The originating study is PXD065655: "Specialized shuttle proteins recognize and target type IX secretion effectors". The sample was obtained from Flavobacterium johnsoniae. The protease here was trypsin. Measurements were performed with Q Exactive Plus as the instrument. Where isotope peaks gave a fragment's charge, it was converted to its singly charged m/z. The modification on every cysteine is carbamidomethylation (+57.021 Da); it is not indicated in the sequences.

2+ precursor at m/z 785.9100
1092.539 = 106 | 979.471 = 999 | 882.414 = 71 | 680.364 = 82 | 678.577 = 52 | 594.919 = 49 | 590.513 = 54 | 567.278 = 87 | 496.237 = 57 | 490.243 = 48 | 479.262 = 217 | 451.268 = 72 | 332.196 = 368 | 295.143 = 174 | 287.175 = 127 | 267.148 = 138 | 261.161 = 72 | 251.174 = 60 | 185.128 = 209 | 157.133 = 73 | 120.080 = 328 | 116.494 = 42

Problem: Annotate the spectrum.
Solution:
mz,ion
496.237,y4+
567.278,y5+ +A
680.364,y6+ +L
882.414,y8+ +SN[+0.9840]
979.471,y9+ +P
490.243,y9++
1092.539,y10+ +L
185.128,b2+ +AI
332.196,b3+ +F
479.262,b4+ +F
157.133,a2+
451.268,a4+
261.161,int(IF)
267.148,int(FF-CO)
295.143,int(FF)
120.080,immonium F

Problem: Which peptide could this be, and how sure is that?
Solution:
#1 AIFFLPSN[+0.9840]LAYGEK: 95%

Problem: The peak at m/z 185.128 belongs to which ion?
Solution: m/z 185.128 represents b2+, namely the first 2 residues (AI), charge 1+.